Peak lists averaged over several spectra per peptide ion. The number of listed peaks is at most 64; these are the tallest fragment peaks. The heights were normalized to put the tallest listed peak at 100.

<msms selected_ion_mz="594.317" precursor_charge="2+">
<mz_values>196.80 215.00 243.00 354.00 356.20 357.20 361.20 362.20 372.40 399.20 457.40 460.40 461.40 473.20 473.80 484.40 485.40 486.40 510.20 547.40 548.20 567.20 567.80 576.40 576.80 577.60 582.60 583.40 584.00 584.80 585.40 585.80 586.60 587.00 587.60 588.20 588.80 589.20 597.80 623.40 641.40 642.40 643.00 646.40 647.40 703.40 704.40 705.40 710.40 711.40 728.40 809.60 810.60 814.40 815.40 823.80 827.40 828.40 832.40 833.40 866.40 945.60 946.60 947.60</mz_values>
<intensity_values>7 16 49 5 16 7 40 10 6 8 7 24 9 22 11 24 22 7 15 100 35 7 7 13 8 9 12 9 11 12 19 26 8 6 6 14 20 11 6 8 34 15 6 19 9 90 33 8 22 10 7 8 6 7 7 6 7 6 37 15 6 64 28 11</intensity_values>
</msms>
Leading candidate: LELEGVSVGER (prob. 0.99)
Molecular formula: C50H86N14O19; Theoretical neutral mass: 1186.6194 Da; Bond coverage: 7 of 10; Source protein: Tetratricopeptide repeat protein 38 (ttc38, A3KPN8); Position in protein: 301-311
Peak labels: {"a2": 215.00, "b2": 243.00, "b3": 356.20, "y3": 361.20, "y3 M+1": 362.20, "a4": 457.40, "y4": 460.40, "y4 M+1": 461.40, "y9^2+": 473.20, "y5": 547.40, "prec-H2O^2+": 585.40, "b6-H2O": 623.40, "b6": 641.40, "b6 M+1": 642.40, "y6": 646.40, "y6 M+1": 647.40, "y7": 703.40, "y7 M+1": 704.40, "b7-H2O": 710.40, "b7-H2O M+1": 711.40, "b7": 728.40, "b8-H2O": 809.60, "y8-H2O": 814.40, "b8": 827.40, "y8": 832.40, "y8 M+1": 833.40, "b9-H2O": 866.40, "y9": 945.60, "y9 M+1": 946.60}

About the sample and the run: Taxonomy: Danio rerio. How were the ions fragmented? By CID. The fragment scans are low resolution (about ±0.5 m/z).